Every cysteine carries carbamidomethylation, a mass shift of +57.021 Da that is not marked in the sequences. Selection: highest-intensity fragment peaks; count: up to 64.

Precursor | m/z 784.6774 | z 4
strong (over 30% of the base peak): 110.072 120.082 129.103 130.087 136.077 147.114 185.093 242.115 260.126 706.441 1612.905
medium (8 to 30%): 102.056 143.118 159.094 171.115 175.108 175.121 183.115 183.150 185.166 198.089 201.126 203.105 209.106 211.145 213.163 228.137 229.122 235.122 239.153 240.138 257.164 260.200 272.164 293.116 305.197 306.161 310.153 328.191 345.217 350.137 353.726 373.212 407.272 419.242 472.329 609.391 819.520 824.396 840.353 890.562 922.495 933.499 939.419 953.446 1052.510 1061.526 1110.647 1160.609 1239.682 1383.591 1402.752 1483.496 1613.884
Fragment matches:
y1 +R: 175.121
y4 +AIL: 472.329
y5 +H: 609.391
y5^2+: 305.197
y6 +P: 706.441
y6^2+: 353.726
y7 +L: 819.520
y8 +A: 890.562
y10 +GY: 1110.647
y11 +E: 1239.682
y12 +Y: 1402.752
y14 +PI: 1612.905
b2 +TT: 203.105
b3 +G: 260.126
b4 +I: 373.212
y6-NH3^2+: 345.217
b2-H2O: 185.093
b3-H2O: 242.115
a2: 175.108
internal-GI-CO: 143.118
internal-GI: 171.115
internal-VT-H2O: 183.115
internal-PI-CO: 183.150
internal-IV-CO: 185.166
internal-VT: 201.126
internal-HA: 209.106
internal-PI: 211.145
internal-IV: 213.163
internal-LD: 229.122
internal-PH: 235.122
internal-TGI: 272.164
internal-YE: 293.116
internal-PHA: 306.161
internal-THA: 310.153
internal-VLD: 328.191
internal-YEG: 350.137
internal-ALPH: 419.242
E immonium: 102.056
H immonium: 110.072
Y immonium: 136.077
Best candidate: TTGIVLDSGDGVTHAVPIYEGYALPHAILR, probability 90%
Modifications: none; Formula: C142H223N37O43; Theoretical neutral mass: 3134.6400 Da; Mass error: +12.9 ppm; Backbone bonds with an ion: 13 of 29; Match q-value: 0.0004; Observed mass: 3134.680 Da; Residues the ladder does not order: V5-V16, P17-I18, G21-Y22, A27-L29

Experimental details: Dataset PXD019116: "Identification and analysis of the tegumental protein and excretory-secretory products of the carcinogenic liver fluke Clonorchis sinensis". Species listed for the study: Rattus norvegicus and Clonorchis sinensis. The sample: time: adult stage. The protease here was trypsin. The instrument was LTQ Orbitrap Elite.